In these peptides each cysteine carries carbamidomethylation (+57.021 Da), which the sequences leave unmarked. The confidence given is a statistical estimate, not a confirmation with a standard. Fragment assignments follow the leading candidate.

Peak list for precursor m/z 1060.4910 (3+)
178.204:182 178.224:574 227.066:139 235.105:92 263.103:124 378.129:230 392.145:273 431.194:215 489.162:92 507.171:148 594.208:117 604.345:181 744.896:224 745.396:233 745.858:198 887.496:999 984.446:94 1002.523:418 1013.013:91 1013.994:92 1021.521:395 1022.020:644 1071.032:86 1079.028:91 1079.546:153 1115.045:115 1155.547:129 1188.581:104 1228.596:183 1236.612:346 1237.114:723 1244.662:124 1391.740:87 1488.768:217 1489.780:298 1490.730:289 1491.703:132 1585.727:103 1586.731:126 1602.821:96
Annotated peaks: y5 = 604.345 | y8 = 887.496 | y9 = 1002.523 | y10 = 1244.662 | y11 = 1391.740 | y12 = 1488.768 | y12^2 = 744.896 | y13 = 1602.821 | y17^2 = 1021.521 | y18^2 = 1079.028 | y21^2 = 1236.612 | b3 = 392.145 | b4 = 507.171 | b5 = 594.208 | y17-NH3^2 = 1013.013 | b2-H2O = 227.066 | b4-H2O = 489.162 | int DF = 263.103 | int DFD = 378.129 | int PFAD = 431.194 | y12^2 iso1 = 745.396 | y17^2 iso1 = 1022.020 | y21^2 iso1 = 1237.114 | y12 iso1 = 1489.780
Best candidate: [Acetyl]-SDFDSNPFADPDLNNPFK[GG]DPSVTQVTR (almost certain, 99%)
Chemical formula: C138H203N37O50
Mass error: +1.0 ppm
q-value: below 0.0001
Protein: Secretory carrier-associated membrane protein 1 (SCAMP1, O15126)
Neutral mass: 3178.451 Da
Order not fixed by the main ion series: S1-F3, P7-A9, P11-N14, P20-V22, T23-R27

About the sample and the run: Biological source: Homo sapiens. Sample details: strain: HEK293T; material: cells; genotype: mysterin wild type overexpression; extract: K-ε-GG ubiquitin remnant peptide enrichment. The proteins were cleaved with trypsin. How were the spectra acquired? On Orbitrap Fusion Lumos, using HCD.